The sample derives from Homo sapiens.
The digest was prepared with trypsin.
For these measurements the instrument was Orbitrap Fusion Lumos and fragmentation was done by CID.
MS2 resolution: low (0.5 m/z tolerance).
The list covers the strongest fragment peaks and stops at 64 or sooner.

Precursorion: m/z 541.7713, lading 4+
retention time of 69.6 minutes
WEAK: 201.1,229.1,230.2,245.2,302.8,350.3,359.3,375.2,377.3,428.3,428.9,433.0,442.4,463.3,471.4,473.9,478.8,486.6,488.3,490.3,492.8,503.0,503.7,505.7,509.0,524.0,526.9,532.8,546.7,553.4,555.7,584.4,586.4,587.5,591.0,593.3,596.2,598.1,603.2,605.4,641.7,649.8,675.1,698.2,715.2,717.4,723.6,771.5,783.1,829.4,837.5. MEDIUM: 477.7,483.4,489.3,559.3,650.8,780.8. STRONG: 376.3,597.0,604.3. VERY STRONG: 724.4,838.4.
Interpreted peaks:
y1 376.3
y2 489.3
y2^2+ 245.2
y3 604.3
y3^2+ 302.8
b5^2+ 442.4
b6^2+ 477.7
b10^2+ 650.8
b11^2+ 724.4
b13^2+ 838.4
y3-H2O 586.4
y8-H2O^2+ 553.4
b2-NH3 483.4
b8-H2O^2+ 555.7
a3 559.3
y1 13C 377.3
y2 13C 490.3
y3 13C 605.4
Best hit: (tmt)-RNSS(ph)EASSGDFLDLK(tmt) (60%); or (tmt)-RNS(ph)SEASSGDFLDLK(tmt) (30%); or (tmt)-RNSSEASS(ph)GDFLDLK(tmt) (5%)
The fragments leave the site open.
Protein: Jupiter microtubule associated homolog 1 (JPT1, Q9UK76)
Precursor neutral mass: 2163.056 Da